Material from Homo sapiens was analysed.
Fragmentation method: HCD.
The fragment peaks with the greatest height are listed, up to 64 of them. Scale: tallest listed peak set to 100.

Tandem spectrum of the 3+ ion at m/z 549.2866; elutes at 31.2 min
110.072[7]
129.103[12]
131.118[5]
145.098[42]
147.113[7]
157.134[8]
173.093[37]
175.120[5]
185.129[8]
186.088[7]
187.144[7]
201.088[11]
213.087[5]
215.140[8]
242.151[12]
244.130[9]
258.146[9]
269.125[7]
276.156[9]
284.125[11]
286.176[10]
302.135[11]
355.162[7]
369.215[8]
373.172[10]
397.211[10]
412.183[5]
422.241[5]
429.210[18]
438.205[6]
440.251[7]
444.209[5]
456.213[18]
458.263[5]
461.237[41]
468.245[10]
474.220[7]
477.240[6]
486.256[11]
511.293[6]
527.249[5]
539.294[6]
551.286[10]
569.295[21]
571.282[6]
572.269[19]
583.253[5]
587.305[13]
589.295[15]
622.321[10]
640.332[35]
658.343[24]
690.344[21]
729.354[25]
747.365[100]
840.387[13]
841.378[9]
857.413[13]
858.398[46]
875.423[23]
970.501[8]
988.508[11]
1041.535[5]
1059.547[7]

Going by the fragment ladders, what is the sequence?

Precursor m/z 549.2866 at 3+ works out to 1644.838 Da neutral mass.

From a start of water plus a proton (19.018), the y ions read from the C-terminal end:
y1 147.113: +128.095 = K
y2 276.156: +129.043 = E
y4 461.237: +185.081 = a gap consistent with A + N, or G + Q
y5 589.295: +128.058 = Q
y6 690.344: +101.049 = T
y7 747.365: +57.021 = G
y8 875.423: +128.058 = Q
y9 988.508: +113.085 = L/I
y10 1059.547: +71.039 = A
Going from the last y ion to the whole peptide (MH+): 586.30 = a gap that this step does not resolve

Beginning at a proton (1.007), read the b ions from the N-terminus:
b2 173.093: +172.086 = a gap consistent with A + T
b3 244.130: +71.037 = A
b4 373.172: +129.042 = E
b5 474.220: +101.048 = T
b6 587.305: +113.085 = L/I
b7 658.343: +71.038 = A

So far the sequence reads [172.086]AETLALQGTQ[185.081]EK, with masses in place of the unread parts. Any L could be I.

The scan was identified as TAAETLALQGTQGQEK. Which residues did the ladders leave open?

172.086: TA, 172.085 by calculation
185.081: GQ, 185.080 by calculation
Calculated mass 1644.832 Da; observed 1644.838 Da.

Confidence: 0.99
Marked peaks: 129.103 is y1-18; 145.098 is a2; 147.113 is y1; 157.134 is int(LA-28); 173.093 is b2; 185.129 is int(LA); 186.088 is int(QG); 187.144 is int(TL-28); 201.088 is int(AE); 215.140 is int(TL); 242.151 is int(LQ); 244.130 is b3; 258.146 is y2-18; 276.156 is y2; 284.125 is int(AET-18); 286.176 is int(TLA); 302.135 is int(AET); 355.162 is b4-18; 373.172 is b4; 429.210 is y8-18^2+; 444.209 is y4-17; 456.213 is b5-18; 461.237 is y4; 468.245 is y13^3+; 474.220 is b5; 569.295 is b6-18; 571.282 is y5-18; 572.269 is y5-17; 587.305 is b6; 589.295 is y5; 640.332 is b7-18; 658.343 is b7; 690.344 is y6; 729.354 is y7-18; 747.365 is y7; 857.413 is y8-18; 858.398 is y8-17; 875.423 is y8; 970.501 is y9-18; 988.508 is y9; 1041.535 is y10-18; 1059.547 is y10